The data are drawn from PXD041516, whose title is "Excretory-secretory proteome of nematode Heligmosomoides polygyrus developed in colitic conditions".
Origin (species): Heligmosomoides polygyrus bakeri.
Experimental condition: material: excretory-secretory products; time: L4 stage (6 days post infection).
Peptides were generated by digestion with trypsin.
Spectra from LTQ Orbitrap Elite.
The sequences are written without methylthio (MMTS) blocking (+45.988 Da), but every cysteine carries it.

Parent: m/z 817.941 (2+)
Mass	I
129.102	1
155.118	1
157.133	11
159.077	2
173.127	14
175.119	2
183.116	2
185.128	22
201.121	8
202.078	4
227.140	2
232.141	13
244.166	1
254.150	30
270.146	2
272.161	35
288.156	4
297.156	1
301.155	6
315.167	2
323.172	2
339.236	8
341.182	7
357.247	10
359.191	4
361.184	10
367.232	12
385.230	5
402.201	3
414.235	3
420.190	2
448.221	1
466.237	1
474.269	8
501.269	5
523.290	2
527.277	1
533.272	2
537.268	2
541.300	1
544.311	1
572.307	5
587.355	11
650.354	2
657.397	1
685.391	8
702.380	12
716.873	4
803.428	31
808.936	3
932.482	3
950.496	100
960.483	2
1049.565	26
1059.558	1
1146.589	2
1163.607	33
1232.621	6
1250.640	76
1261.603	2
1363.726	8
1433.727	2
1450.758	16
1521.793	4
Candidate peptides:
#1 IASISNVFTDLLQ(+0.98)GR, probability 0.99
Modifications: deamidation on Q13
Molecular formula: C72H119N19O24
Calculated monoisotopic mass: 1633.8675 Da
Explained intensity: 84%
Cleavages seen: 14 of 14
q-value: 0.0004
From protein: Secreted protein (HPBE_LOCUS15233, A0A3P7ZP34)
Species: Heligmosomoides polygyrus
Precursor neutral mass: 1633.867 Da
Order not fixed by the main ion series: none
Identified fragments:
- y8+, 950.496
- y11+, 1250.640
- b3+, 272.161
- y10+, 1163.607
- y7+, 803.428
- b3-H2O+, 254.150
- y9+, 1049.565
- b2+, 185.128
- y13+, 1450.758
- y2+, 232.141
- b4-H2O+, 367.232
- y6+, 702.380
- y5+, 587.355
- a2+, 157.133
- y3+, 361.184
- y12+, 1363.726
- b7+, 685.391
- y4+, 474.269
- y11-H2O+, 1232.621
- int. SIS, 288.156
- y14+, 1521.793
- y13-H2O++, 716.873
- int. ASIS, 359.191
- parent-H2O++, 808.936
- y8-H2O+, 932.482
- int. SISN, 402.201
- int. ISNV, 414.235
- int. ISN, 315.167
- y1+, 175.119
- int. AS, 159.077
- y10-NH3+, 1146.589
- y13-NH3+, 1433.727
- int. SIS-H2O, 270.146
- a7+, 657.397
- int. SNVF, 448.221
- a3+, 244.166
- int. ISN-H2O, 297.156